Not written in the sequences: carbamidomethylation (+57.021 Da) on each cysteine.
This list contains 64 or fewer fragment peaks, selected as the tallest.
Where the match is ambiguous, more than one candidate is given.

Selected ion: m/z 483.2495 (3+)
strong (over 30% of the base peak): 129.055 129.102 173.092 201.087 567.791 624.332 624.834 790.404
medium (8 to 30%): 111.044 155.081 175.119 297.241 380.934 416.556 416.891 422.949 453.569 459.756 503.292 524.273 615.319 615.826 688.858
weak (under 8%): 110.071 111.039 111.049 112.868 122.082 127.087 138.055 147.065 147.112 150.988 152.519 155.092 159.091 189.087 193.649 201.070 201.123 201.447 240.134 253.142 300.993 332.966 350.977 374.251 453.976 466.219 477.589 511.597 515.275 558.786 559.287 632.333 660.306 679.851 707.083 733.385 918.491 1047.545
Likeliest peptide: AELSEKGTEEAKR
Certainty: 99%
Formula: C59H102N18O24
Monoisotopic mass: 1446.7314 Da
Share of listed intensity explained: 70%
Bonds covered: 11 of 12
Interpreted peaks:
624.834	y11++ isotope
624.332	y11++
567.791	y10++
173.092	a2
201.087	b2
790.404	y7
459.756	y8++
615.826	y11-NH3++
175.119	y1
688.858	y12++
416.891	y11+++ isotope
416.556	y11+++
524.273	y9++
503.292	y4
632.333	y5
679.851	y12-H2O++
515.275	y9-H2O++
559.287	y10-H2O++ isotope
558.786	y10-H2O++
918.491	y8
733.385	y6
374.251	y3
1047.545	y9
201.123	int(LS)

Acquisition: Taxonomy: Homo sapiens. The experiment used HCD for fragmentation.